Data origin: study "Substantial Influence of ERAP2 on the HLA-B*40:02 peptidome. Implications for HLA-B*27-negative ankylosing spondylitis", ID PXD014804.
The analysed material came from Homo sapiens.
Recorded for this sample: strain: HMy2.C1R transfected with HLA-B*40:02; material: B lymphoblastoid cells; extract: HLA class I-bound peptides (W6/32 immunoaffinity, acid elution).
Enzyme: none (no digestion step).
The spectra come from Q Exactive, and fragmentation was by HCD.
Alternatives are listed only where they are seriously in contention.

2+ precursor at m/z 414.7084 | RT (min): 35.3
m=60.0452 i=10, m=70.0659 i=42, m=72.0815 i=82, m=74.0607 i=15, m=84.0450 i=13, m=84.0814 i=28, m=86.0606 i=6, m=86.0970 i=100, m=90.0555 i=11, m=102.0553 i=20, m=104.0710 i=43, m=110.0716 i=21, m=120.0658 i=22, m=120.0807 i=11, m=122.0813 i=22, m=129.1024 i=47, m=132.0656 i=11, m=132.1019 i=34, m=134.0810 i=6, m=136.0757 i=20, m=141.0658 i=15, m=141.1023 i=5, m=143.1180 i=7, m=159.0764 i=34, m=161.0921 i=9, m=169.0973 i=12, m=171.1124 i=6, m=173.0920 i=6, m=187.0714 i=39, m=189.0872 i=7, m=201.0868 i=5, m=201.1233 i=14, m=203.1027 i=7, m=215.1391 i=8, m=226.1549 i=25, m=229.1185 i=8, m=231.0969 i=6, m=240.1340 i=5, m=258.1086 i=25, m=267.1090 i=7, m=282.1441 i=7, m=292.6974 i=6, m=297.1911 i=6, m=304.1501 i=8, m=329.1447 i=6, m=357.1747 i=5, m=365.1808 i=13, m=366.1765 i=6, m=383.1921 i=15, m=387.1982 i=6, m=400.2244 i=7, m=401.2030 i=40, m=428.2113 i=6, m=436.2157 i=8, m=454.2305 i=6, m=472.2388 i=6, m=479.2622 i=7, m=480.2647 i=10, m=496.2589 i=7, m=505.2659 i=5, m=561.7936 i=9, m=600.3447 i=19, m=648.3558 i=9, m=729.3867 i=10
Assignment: GEAVAPPST
P(correct): 99%
Competing matches: none in contention
PTMs: none
Calculated mass: 827.4025 Da
Precursor mass error: -0.3 ppm
Cleavages seen: 6 of 8
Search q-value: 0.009
Fragment assignments:
mz,ion
72.0815,V immonium
70.0659,P immonium
401.2030,y4
187.0714,b2
159.0764,a2
258.1086,b3
120.0658,y1
102.0553,y1-18
74.0607,T immonium
383.1921,y4-18
84.0450,E-18 immonium
60.0452,S immonium
304.1501,y3
189.0872,y2-18
282.1441,int. PPS
472.2388,y5
428.2113,b5
454.2305,y5-18
357.1747,b4